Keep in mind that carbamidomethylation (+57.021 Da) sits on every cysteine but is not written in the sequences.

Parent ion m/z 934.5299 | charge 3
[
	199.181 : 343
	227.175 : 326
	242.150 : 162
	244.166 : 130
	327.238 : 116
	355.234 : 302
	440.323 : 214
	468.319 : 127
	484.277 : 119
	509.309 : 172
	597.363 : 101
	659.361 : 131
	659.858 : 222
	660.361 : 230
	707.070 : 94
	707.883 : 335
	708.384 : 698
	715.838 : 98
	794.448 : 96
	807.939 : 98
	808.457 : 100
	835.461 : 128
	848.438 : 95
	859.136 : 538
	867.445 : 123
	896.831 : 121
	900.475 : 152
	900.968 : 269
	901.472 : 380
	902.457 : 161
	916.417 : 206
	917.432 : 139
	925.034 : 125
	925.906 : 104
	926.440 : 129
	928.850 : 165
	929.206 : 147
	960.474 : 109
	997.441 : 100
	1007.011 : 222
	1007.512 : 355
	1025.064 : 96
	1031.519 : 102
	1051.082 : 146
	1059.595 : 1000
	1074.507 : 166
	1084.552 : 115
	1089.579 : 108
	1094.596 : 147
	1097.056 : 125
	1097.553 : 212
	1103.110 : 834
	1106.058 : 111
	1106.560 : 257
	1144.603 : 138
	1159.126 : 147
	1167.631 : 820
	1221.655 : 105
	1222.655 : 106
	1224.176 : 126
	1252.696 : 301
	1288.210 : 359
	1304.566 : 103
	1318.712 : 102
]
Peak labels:
  925.03 y17 2+
  1059.60 y20 2+ +PTA
  1103.11 y21 2+ +S
  1167.63 y22 2+ +E
  1224.18 y23 2+ +L
  835.46 y24 3+ +G
  1288.21 y25 2+ +A
  859.14 y25 3+
  896.83 y26 3+ +L
  227.18 b2 +LL
  355.23 b4 +AG
  468.32 b5 +L
  597.36 b6 +E
  1252.70 b13
  660.36 y12-H2O 2+
  1051.08 y20-NH3 2+
  1094.60 y21-NH3 2+
  199.18 a2
  327.24 a4
  440.32 a5
  928.85 precursor-NH3 3+
  242.15 int(LAG)
Proposed sequence: LLAGLESPTAGEIVIGERPVSQVRPGR (confidence 0.90)
Chemical formula: C122H209N37O38
Monoisotopic mass: 2800.5559 Da
Mass error: +4.3 ppm
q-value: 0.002
Precursor neutral mass: 2800.568 Da
Residues the ladder does not order: P8-A10, G11-I13, V14-R27

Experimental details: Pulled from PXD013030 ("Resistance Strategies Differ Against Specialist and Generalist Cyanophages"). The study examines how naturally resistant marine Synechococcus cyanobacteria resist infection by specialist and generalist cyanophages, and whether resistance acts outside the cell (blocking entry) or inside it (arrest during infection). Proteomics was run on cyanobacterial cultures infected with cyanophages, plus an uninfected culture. Sample details: organism: Synechococcus; treatment: cyanophage infection. The peptides result from digestion with trypsin. The measurements used Q Exactive as the mass spectrometer and HCD for fragmentation.